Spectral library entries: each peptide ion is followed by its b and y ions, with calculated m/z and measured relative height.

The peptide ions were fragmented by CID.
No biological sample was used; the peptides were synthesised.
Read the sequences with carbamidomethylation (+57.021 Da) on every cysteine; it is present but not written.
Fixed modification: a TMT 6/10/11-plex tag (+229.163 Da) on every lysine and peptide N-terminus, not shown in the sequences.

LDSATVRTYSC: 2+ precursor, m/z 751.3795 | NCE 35
#1 [266.08] 0.060 y2
#2 [343.25] 0.150 b1
#3 [429.14] 0.020 y3
#4 [458.28] 0.880 b2
#5 [486.79] 0.180 b7²⁺
#6 [530.19] 0.010 y4
#7 [537.31] 0.070 b8²⁺
#8 [545.31] 0.100 b3
#9 [616.35] 0.110 b4
#10 [618.84] 0.090 b9²⁺
#11 [662.36] 0.190 b10²⁺
#12 [686.29] 0.110 y5
#13 [717.40] 0.180 b5
#14 [785.36] 0.060 y6
#15 [816.47] 0.140 b6
#16 [886.41] 0.090 y7
#17 [957.45] 0.110 y8
#18 [972.57] 0.020 b7
#19 [1044.48] 1.000 y9
#20 [1159.50] 0.280 y10
#21 [1236.68] 0.020 b9

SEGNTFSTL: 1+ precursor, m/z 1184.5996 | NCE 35
#1 [446.24] 0.260 b2
#2 [503.27] 0.080 b3
#3 [617.31] 0.420 b4
#4 [718.36] 0.610 b5
#5 [865.43] 1.000 b6
#6 [868.40] 0.020 y8
#7 [952.46] 0.990 b7
#8 [1053.51] 0.820 b8

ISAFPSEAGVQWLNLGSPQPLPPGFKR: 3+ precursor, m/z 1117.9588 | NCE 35
#1 [343.25] 0.076 b1
#2 [417.26] 0.038 y5²⁺
#3 [430.29] 0.076 b2
#4 [465.79] 0.358 y6²⁺
#5 [501.32] 0.170 b3
#6 [570.86] 0.057 y8²⁺
#7 [648.39] 0.566 b4
#8 [679.45] 0.019 y3
#9 [683.41] 0.321 y10²⁺
#10 [726.93] 0.113 y11²⁺
#11 [736.47] 0.076 y4
#12 [755.44] 0.113 y12²⁺
#13 [811.98] 0.132 y13²⁺
#14 [832.48] 0.226 b6
#15 [833.52] 0.208 y5
#16 [869.00] 0.132 y14²⁺
#17 [925.55] 0.132 y15²⁺
#18 [930.57] 1.000 y6
#19 [961.52] 0.170 b7
#20 [1018.59] 0.189 y16²⁺
#21 [1032.56] 0.151 b8
#22 [1043.66] 0.076 y7
#23 [1082.62] 0.358 y17²⁺
#24 [1089.58] 0.358 b9
#25 [1132.15] 0.038 y18²⁺
#26 [1140.71] 0.377 y8
#27 [1160.66] 0.132 y19²⁺
#28 [1188.65] 0.358 b10
#29 [1196.18] 0.264 y20²⁺
#30 [1268.77] 0.038 y9
#31 [1304.22] 0.076 y22²⁺
#32 [1316.70] 0.358 b11
#33 [1352.74] 0.812 y23²⁺
#34 [1365.82] 0.623 y10
#35 [1426.28] 0.340 y24²⁺
#36 [1452.85] 0.132 y11
#37 [1461.80] 0.151 y25²⁺
#38 [1502.78] 0.170 b12
#39 [1505.31] 0.642 y26²⁺
#40 [1509.87] 0.396 y12
#41 [1589.38] 0.283 b26²⁺
#42 [1615.87] 0.170 b13
#43 [1622.96] 0.094 y13
#44 [1729.91] 0.094 b14
#45 [1737.00] 0.189 y14
#46 [1843.00] 0.132 b15
#47 [1850.08] 0.076 y15
#48 [1900.02] 0.076 b16
#49 [1987.05] 0.189 b17

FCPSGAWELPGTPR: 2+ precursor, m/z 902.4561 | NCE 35
#1 [272.17] 0.030 y2
#2 [373.22] 0.030 y3
#3 [377.24] 0.290 b1
#4 [385.21] 0.010 y7²⁺
#5 [430.24] 0.040 y4
#6 [527.29] 0.490 y5
#7 [537.27] 0.540 b2
#8 [634.32] 0.030 b3
#9 [640.38] 0.790 y6
#10 [714.34] 0.070 y13²⁺
#11 [721.35] 0.100 b4
#12 [769.42] 0.130 y7
#13 [778.38] 0.100 b5
#14 [849.41] 0.310 b6
#15 [955.50] 0.170 y8
#16 [1026.54] 0.060 y9
#17 [1035.49] 0.170 b7
#18 [1083.56] 0.130 y10
#19 [1164.53] 0.940 b8
#20 [1170.59] 0.080 y11
#21 [1267.64] 1.000 y12
#22 [1277.62] 0.700 b9
#23 [1374.67] 0.010 b10
#24 [1427.67] 0.500 y13
#25 [1431.69] 0.110 b11
#26 [1532.74] 0.100 b12
#27 [1629.79] 0.100 b13

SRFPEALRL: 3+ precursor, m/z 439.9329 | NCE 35
#1 [237.16] 1.000 b2²⁺
#2 [310.69] 0.200 b3²⁺
#3 [349.71] 0.400 y6²⁺
#4 [401.29] 0.400 y3
#5 [423.74] 0.800 b5²⁺
#6 [459.26] 0.400 b6²⁺
#7 [472.32] 0.800 y4
#8 [473.30] 0.200 b2
#9 [515.80] 0.600 b7²⁺
#10 [601.37] 0.200 y5
#11 [698.42] 0.400 y6

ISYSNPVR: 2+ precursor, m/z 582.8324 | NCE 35
#1 [175.12] 0.200 y1
#2 [343.25] 0.280 b1
#3 [371.24] 0.130 y3
#4 [430.29] 0.120 b2
#5 [485.28] 0.040 y4
#6 [572.32] 0.110 y5
#7 [593.35] 0.090 b3
#8 [680.38] 0.140 b4
#9 [735.38] 0.130 y6
#10 [794.42] 1.000 b5
#11 [822.41] 0.880 y7
#12 [891.48] 0.110 b6
#13 [990.55] 0.660 b7

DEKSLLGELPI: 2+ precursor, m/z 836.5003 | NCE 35
#1 [345.20] 0.010 b1
#2 [516.31] 0.020 b5²⁺
#3 [572.85] 0.050 b6²⁺
#4 [601.36] 0.030 b7²⁺
#5 [665.88] 0.450 b8²⁺
#6 [722.43] 1.000 b9²⁺
#7 [770.95] 0.040 b10²⁺
#8 [1330.76] 0.020 b8
#9 [1443.85] 0.050 b9

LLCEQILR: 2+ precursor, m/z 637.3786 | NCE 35
#1 [288.20] 0.060 y2
#2 [343.25] 0.510 b1
#3 [401.29] 0.070 y3
#4 [456.34] 0.500 b2
#5 [529.35] 0.820 y4
#6 [616.37] 0.430 b3
#7 [658.39] 0.130 y5
#8 [745.41] 0.760 b4
#9 [818.42] 0.480 y6
#10 [873.47] 0.700 b5
#11 [931.50] 1.000 y7
#12 [986.55] 0.740 b6
#13 [1099.64] 0.600 b7